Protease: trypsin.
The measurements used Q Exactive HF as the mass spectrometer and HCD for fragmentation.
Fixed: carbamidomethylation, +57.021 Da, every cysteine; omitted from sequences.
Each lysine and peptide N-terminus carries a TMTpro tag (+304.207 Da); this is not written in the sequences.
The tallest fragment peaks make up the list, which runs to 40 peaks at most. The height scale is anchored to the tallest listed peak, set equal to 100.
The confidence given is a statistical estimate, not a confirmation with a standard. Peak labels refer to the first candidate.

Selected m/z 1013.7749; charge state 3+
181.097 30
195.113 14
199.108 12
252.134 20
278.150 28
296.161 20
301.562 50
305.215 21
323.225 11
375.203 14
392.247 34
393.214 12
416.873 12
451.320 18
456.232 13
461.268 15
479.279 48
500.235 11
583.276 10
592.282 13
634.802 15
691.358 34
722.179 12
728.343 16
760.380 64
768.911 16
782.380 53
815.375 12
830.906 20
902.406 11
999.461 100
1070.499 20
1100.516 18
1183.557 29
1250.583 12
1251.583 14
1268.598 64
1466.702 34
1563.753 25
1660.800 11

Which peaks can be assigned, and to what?
456.232 y4, 728.343 y7 +GSQ, 815.375 y8 +S, 902.406 y9 +S, 999.461 y10 +P, 500.235 y10++, 1070.499 y11 +A, 1268.598 y13 +PT, 634.802 y13++, 1466.702 y15 +PT, 1563.753 y16 +P, 782.380 y16++, 1660.800 y17 +P, 830.906 y17++, 392.247 b1 +S, 479.279 b2 +S, 691.358 b4 +PD, 1250.583 y13-H2O, 1251.583 y13-NH3, 461.268 b2-H2O, 760.380 b5-H3PO4, 1100.516 b8-H3PO4, 181.097 PT-H2O internal, 195.113 PP internal, 199.108 PT internal, 278.150 PPT-H2O internal, 296.161 PPT internal, 393.214 PPPT internal, 305.215 intact tag

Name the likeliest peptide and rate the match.
SSPDS[Phospho]PENT[Phospho]PPPTPTAPSSGSQHSGR (0.99)

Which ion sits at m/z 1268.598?
For m/z 1268.598, the assignment is y13: the last 13 residues (PTAPSSGSQHSGR), charge 1+.

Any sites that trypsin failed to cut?
No, none.